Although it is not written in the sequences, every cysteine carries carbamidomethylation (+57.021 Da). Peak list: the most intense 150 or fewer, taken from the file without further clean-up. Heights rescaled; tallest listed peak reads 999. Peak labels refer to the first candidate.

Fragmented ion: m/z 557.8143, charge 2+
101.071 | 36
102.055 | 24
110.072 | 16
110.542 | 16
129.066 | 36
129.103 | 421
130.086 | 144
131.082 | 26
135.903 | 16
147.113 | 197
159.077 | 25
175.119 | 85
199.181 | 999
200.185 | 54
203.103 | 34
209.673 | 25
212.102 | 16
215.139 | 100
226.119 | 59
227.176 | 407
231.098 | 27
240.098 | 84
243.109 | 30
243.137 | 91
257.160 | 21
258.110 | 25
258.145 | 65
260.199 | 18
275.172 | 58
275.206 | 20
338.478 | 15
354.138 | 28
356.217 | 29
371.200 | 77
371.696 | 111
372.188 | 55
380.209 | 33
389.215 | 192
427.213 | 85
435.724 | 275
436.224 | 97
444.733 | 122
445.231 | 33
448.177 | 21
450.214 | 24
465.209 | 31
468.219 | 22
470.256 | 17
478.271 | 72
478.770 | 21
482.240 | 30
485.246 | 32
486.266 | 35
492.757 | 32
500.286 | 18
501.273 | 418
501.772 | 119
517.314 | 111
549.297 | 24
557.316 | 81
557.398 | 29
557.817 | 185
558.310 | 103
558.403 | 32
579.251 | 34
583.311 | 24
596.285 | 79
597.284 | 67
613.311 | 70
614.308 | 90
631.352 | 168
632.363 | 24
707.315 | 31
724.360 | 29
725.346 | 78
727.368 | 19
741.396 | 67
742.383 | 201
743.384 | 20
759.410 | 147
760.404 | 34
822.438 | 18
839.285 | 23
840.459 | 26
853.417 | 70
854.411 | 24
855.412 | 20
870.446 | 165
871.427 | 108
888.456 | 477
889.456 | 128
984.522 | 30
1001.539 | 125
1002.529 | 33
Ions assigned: 147.113 -> y1+, 275.172 -> y2+, 389.215 -> y3+, 517.314 -> y4+, 631.352 -> y5+, 759.410 -> y6+, 380.209 -> y6++, 888.456 -> y7+, 444.733 -> y7++, 1001.539 -> y8+, 501.273 -> y8++, 227.176 -> b2+, 356.217 -> b3+, 840.459 -> b7+, 129.103 -> y1-H2O+, 130.086 -> y1-NH3+, 257.160 -> y2-H2O+, 258.145 -> y2-NH3+, 372.188 -> y3-NH3+, 500.286 -> y4-NH3+, 742.383 -> y6-NH3+, 371.696 -> y6-NH3++, 870.446 -> y7-H2O+, 871.427 -> y7-NH3+, 435.724 -> y7-H2O++, 984.522 -> y8-NH3+, 492.757 -> y8-NH3++, 199.181 -> a2+, 549.297 -> precursor-NH3++, 557.817 -> precursor++, 240.098 -> internal EQ-H2O, 243.109 -> internal QN, 258.110 -> internal EQ, 485.246 -> internal QNKN, 101.071 -> imm(Q), 102.055 -> imm(E), 200.185 -> a2+ isotope, 436.224 -> y7-H2O++ isotope, 445.231 -> y7++ isotope, 501.772 -> y8++ isotope, 743.384 -> y6-NH3+ isotope, 889.456 -> y7+ isotope
What it could be:
* ILEQNKNQK | 99%
Mods: none; Formula: C47H83N15O16; Calculated monoisotopic mass: 1113.6142 Da; Mass error: -0.2 ppm; Share of listed intensity explained: 74%; Protein's organism: Homo sapiens; Observed mass: 1113.614 Da; Order not shown by the fragments: none

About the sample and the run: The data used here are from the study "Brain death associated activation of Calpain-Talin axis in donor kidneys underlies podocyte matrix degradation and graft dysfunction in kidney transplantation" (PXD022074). Origin (species): Homo sapiens. Sample details: run type: fraction series; material: kidney cortex biopsy, pooled; fraction: gel slice 13. Protein digestion was performed with trypsin. Spectrometer: Q Exactive HF.